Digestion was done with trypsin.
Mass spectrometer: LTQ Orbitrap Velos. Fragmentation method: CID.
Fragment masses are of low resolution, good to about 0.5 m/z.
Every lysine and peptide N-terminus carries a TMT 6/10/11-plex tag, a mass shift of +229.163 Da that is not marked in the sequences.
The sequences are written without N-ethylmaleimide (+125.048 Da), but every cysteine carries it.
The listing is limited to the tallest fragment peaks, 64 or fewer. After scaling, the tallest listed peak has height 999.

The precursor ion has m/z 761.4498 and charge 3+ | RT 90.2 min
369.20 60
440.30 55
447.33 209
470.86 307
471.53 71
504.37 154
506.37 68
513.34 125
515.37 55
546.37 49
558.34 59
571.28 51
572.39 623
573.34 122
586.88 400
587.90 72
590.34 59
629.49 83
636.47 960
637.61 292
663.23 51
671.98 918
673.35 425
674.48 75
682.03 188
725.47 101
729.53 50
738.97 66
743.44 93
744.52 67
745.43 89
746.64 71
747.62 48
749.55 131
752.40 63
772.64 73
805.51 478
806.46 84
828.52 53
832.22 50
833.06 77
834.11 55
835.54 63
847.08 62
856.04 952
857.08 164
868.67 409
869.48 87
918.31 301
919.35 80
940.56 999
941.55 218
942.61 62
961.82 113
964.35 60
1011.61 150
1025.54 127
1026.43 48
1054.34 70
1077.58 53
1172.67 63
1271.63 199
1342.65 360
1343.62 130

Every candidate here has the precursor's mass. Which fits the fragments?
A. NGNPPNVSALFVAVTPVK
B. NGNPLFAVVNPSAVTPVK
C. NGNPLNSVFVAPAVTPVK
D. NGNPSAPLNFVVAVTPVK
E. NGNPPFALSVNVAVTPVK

NGNPLNSVFVAPAVTPVK, choice C. Matching the b and y ions to the spectrum gives 9 for A, 8 for B, 15 for C, 8 for D and 9 for E.

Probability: 0.99
What each peak is: 470.86 (y7(2+)) | 506.37 (y8(2+)) | 513.34 (b8(2+)) | 515.37 (b3) | 572.39 (y3) | 573.34 (y3 13C) | 586.88 (b9(2+)) | 629.49 (y10(2+)) | 636.47 (b10(2+)) | 671.98 (b11(2+)) | 673.35 (y4) | 674.48 (y4 13C) | 725.47 (b5) | 805.51 (b14(2+)) | 847.08 (b15-H2O(2+)) | 856.04 (b15(2+)) | 940.56 (y7) | 1011.61 (y8) | 1025.54 (b8) | 1026.43 (b8 13C) | 1172.67 (b9) | 1271.63 (b10) | 1342.65 (b11) | 1343.62 (b11 13C)